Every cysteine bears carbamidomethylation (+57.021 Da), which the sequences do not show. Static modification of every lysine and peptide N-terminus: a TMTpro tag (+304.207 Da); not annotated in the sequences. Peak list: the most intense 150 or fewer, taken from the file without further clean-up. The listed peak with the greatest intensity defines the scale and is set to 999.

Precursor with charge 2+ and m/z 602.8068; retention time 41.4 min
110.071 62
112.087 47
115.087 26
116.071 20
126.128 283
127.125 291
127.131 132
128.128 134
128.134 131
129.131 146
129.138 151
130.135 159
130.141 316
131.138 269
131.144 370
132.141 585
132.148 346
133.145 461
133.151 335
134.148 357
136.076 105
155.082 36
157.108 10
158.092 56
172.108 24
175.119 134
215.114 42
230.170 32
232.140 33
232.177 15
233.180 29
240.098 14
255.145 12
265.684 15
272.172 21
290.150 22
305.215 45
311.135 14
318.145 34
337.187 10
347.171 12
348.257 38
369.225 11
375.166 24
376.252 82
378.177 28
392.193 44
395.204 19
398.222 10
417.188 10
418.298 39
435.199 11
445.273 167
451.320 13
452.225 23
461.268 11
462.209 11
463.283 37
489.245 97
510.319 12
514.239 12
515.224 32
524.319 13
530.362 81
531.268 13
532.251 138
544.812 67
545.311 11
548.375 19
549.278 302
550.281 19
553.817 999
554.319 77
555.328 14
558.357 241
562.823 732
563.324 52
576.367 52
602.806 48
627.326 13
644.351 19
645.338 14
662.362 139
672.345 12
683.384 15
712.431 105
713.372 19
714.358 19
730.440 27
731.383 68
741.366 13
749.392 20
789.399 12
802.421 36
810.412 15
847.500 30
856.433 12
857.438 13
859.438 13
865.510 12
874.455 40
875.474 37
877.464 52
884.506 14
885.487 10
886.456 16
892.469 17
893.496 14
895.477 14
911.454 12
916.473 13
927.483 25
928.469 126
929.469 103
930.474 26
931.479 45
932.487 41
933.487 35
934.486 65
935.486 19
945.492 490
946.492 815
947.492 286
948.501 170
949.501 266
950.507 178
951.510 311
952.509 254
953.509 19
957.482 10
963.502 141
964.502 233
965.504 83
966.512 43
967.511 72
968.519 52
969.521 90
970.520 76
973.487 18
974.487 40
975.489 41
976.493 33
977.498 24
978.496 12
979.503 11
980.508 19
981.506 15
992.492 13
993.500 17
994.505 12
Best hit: AS[+79.9663]LPGYGR (confident, 99%)
Modifications: phosphorylation on S2; Molecular formula: C44[13C]7H83N12[15N]2O17P; Cleavages seen: 7 of 7; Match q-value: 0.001; Protein: Actin-binding LIM protein 1 (ABLIM1, O14639); Taxon: Homo sapiens; Order taken from the database: none
Peaks accounted for: 175.119 = y1+ +R, 232.140 = y2+ +G, 395.204 = y3+ +Y, 452.225 = y4+ +G, 549.278 = y5+ +P, 662.362 = y6+ +L, 376.252 = b1+ +A, 810.412 = b5+, 157.108 = y1-H2O+, 158.092 = y1-NH3+, 215.114 = y2-NH3+, 378.177 = y3-NH3+, 435.199 = y4-NH3+, 532.251 = y5-NH3+, 645.338 = y6-NH3+, 731.383 = y7-H3PO4+, 445.273 = b2-H3PO4+, 558.357 = b3-H3PO4+, 712.431 = b5-H3PO4+, 348.257 = a1+, 553.817 = prec-H3PO4++, 602.806 = prec++, 318.145 = int(PGY), 375.166 = int(PGYG), 112.087 = immonium R-NH3, 136.076 = immonium Y, 305.215 = cleaved tag, 126.128 = reporter, 127.125 = reporter, 127.131 = reporter, 128.128 = reporter, 128.134 = reporter, 129.131 = reporter, 129.138 = reporter, 130.135 = reporter, 130.141 = reporter, 131.138 = reporter, 131.144 = reporter, 132.141 = reporter, 132.148 = reporter, 133.145 = reporter, 133.151 = reporter, 134.148 = reporter, 550.281 = y5+ isotope, 554.319 = prec-H3PO4++ isotope

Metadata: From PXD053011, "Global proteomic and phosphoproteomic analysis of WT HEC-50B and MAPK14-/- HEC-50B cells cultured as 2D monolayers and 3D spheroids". This one is from Homo sapiens. Sample conditions: strain: HEC-50B; material: cells; time: 12 days culture; extract: phosphopeptides (Fe-NTA enrichment); mixed conditions: wild type and MAPK14 knockout, 2D monolayer and 3D spheroid; fraction: 2. The protease used was trypsin. Instrument and fragmentation method: Orbitrap Exploris 480, HCD.